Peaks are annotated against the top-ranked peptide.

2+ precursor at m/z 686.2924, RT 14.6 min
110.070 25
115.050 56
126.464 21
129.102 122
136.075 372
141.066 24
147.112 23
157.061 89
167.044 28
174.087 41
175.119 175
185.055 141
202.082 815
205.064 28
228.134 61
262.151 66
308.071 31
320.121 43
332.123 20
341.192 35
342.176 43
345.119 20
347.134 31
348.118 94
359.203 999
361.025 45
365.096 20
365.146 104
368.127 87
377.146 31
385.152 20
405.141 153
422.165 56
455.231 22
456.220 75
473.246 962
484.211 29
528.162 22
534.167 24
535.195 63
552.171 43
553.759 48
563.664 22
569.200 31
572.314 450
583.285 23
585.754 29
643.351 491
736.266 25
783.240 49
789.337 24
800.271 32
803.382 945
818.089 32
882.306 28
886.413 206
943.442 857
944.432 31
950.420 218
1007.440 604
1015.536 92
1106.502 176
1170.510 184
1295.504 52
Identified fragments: [(175.119, "y1"), (262.151, "y2"), (359.203, "y3"), (473.246, "y4"), (572.314, "y5"), (643.351, "y6"), (803.382, "y7"), (950.420, "y8"), (1007.440, "y9"), (1170.510, "y10"), (585.754, "y10++"), (202.082, "b2"), (365.146, "b3"), (422.165, "b4"), (569.200, "b5"), (800.271, "b7"), (341.192, "y3-H2O"), (342.176, "y3-NH3"), (455.231, "y4-H2O"), (456.220, "y4-NH3"), (886.413, "y8-CH4SO"), (943.442, "y9-CH4SO"), (1106.502, "y10-CH4SO"), (553.759, "y10-CH4SO++"), (185.055, "b2-NH3"), (347.134, "b3-H2O"), (348.118, "b3-NH3"), (405.141, "b4-NH3"), (552.171, "b5-NH3"), (736.266, "b7-CH4SO"), (783.240, "b7-NH3"), (882.306, "b8-NH3"), (174.087, "a2"), (205.064, "internal-GM(ox)"), (308.071, "internal-M(ox)C(cam)"), (365.096, "internal-GM(ox)C(cam)"), (368.127, "internal-YGM(ox)"), (136.075, "immonium Y")]
Suggested sequence: SNYGM(ox)C(cam)AVNPSR
Confidence: 99%
Molecular formula: C54H86N18O20S2 | Mass error: -0.3 ppm | Bonds covered: 10 of 11 | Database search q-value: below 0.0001 | Source protein: Fatty acid synthase subunit beta (SMACR_00840, A0A8S8ZKQ6) | Neutral mass: 1370.570 Da | Residues whose order the peaks leave open: S1-N2

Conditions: The sample analysed here came from Sordaria macrospora. The sample: strain: R19027 (wild type); genotype: wild type; genome: PRJNA391581; material: mycelium; time: 7 days; medium: BMM liquid medium; method: trypsin digestion, pH 8. The proteins were cleaved with trypsin.